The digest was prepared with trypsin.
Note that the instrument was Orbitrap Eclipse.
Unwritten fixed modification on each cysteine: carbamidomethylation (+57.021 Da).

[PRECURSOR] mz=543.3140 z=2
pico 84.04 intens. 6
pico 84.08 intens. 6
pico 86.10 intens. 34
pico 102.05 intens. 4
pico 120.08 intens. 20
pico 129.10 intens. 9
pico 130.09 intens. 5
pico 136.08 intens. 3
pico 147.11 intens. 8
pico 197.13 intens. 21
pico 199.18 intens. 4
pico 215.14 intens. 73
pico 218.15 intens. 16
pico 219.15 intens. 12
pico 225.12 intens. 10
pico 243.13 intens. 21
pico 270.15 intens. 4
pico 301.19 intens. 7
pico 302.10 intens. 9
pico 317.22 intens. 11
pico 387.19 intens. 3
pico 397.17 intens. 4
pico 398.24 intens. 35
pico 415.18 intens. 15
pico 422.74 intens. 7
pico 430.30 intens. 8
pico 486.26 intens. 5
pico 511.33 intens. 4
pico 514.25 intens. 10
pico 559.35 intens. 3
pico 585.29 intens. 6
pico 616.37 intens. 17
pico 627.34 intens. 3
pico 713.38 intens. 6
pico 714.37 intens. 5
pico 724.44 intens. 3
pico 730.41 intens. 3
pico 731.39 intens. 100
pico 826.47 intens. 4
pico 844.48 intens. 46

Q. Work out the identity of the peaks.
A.
* 147.11 = y1
* 218.15 = y2
* 317.22 = y3
* 430.30 = y4
* 559.35 = y5
* 616.37 = y6
* 730.41 = y7
* 243.13 = b2
* 129.10 = y1-H2O
* 130.09 = y1-NH3
* 713.38 = y7-NH3
* 826.47 = y8-NH3
* 225.12 = b2-H2O
* 102.05 = a1
* 215.14 = a2
* 398.24 = internal LLNG
* 84.04 = immonium E-H2O
* 84.08 = immonium K-NH3
* 86.10 = immonium L/I

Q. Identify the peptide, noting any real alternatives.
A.
* ELLNGELVAK (0.99)

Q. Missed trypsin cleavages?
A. No missed sites.

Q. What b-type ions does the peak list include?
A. b2.

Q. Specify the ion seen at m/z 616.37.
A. The signal at m/z 616.37 corresponds to y6, namely the last 6 residues (GELVAK), charge 1+.